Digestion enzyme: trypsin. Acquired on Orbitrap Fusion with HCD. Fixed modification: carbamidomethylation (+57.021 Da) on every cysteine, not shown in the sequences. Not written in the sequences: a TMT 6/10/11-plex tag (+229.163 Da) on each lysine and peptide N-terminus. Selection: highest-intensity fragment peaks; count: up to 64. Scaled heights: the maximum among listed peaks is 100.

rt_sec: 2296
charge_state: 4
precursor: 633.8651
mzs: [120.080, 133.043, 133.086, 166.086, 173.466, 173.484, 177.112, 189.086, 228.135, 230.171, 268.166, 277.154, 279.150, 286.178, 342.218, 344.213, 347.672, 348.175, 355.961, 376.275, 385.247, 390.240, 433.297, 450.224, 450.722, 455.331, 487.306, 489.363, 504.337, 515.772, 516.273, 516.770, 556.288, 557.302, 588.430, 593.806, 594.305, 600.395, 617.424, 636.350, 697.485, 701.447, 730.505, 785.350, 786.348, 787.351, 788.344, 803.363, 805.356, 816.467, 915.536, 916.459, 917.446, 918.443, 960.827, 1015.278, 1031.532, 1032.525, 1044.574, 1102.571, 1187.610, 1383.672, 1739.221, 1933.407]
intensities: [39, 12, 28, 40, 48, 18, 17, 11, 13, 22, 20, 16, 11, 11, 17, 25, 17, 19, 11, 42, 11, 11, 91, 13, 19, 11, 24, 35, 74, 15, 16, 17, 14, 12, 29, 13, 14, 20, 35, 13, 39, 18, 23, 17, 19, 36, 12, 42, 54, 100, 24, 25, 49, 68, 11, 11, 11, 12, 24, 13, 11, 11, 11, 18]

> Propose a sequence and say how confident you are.
VASLTDVECADVLTVLLAGK (confidence 99%)

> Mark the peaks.
133.043 imm. C(cam); 230.171 cleaved tag; 376.275 y1; 433.297 y2; 487.306 b3; 504.337 y3; 600.395 b4; 617.424 y4; 701.447 b5; 730.505 y5; 816.467 b6; 915.536 b7; 1044.574 b8

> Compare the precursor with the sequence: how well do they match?
Against the calculated m/z of 633.8644, the error is +1.1 ppm.